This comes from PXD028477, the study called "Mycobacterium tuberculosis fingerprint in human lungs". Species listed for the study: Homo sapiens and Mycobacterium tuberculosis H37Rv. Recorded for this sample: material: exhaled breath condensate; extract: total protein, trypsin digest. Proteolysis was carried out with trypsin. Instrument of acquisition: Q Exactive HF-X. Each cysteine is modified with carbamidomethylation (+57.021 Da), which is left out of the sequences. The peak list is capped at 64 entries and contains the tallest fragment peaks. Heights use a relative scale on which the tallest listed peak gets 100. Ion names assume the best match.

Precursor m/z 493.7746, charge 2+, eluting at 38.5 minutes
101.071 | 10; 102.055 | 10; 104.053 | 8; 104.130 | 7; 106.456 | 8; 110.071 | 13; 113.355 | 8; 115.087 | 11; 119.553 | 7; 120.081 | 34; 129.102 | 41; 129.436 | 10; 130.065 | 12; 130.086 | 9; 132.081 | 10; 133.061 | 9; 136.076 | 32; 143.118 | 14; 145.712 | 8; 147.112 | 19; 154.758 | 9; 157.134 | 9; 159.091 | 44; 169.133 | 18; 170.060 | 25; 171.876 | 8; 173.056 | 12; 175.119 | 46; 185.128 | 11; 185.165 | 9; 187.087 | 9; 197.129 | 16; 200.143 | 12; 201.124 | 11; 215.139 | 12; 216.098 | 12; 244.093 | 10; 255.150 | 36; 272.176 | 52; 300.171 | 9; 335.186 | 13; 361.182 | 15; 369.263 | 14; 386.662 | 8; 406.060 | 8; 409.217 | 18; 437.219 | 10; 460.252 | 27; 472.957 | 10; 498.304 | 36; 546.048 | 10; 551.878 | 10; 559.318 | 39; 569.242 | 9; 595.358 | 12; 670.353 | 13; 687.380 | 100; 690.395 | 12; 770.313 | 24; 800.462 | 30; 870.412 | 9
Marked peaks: imm. Q (101.071), imm. E (102.055), imm. W (159.091), y1 (175.119), a2 (272.176), b2 (300.171), y6-18^2 (335.186), y3 (361.182), y4 (460.252), y5 (559.318), y6-17 (670.353), y6 (687.380), y7 (800.462)
Top candidate: WLQVVGER (prob. 99%)
Molecular formula: C45H71N13O12; Calculated mass: 985.5345 Da; Explained intensity: 38%; Order not fixed by the main ion series: G6-E7